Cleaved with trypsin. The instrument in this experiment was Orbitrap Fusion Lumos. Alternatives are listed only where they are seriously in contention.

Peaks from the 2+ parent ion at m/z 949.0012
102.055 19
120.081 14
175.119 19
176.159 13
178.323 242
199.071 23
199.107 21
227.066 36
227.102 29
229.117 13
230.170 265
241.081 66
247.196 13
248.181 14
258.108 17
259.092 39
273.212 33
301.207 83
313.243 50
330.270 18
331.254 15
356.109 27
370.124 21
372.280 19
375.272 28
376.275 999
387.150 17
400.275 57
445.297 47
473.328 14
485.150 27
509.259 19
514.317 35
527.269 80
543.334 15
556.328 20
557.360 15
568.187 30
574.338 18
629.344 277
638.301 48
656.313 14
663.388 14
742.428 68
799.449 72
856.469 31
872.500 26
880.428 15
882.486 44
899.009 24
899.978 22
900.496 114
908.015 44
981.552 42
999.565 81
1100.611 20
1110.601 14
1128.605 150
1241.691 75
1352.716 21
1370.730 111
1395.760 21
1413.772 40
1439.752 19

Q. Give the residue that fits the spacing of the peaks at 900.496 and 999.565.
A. The gap comes to 99.069. The residue that fits is valine (V), residue mass 99.068.

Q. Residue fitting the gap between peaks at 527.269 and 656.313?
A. The spacing comes out at 129.044. That corresponds to glutamate (E), residue mass 129.043.

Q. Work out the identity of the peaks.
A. 376.28 = y1, 629.34 = b4, 230.17 = whole tag, 1128.61 = b9, 900.50 = b7, 1370.73 = b11, 301.21 = b1, 999.57 = b8, 527.27 = y2, 1241.69 = b10, 799.45 = b6, 742.43 = b5, 400.28 = b2, 638.30 = y3-H2O, 882.49 = b7-H2O, 981.55 = b8-H2O, 514.32 = b3, 273.21 = a1, 872.50 = a7, 1352.72 = b11-H2O, 1100.61 = a9, 372.28 = a2, 509.26 = y2-H2O, 102.06 = Imm-E, 880.43 = y5-H2O, 1110.60 = b9-H2O, 656.31 = y3, 229.12 = internal DL

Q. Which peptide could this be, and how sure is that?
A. [TMT6plex]-AVNDLGTVEIEC[Trioxidation]K[TMT6plex], probability 90%

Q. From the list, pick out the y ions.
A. y1, y2 and y3.

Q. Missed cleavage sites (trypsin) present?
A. Zero missed sites.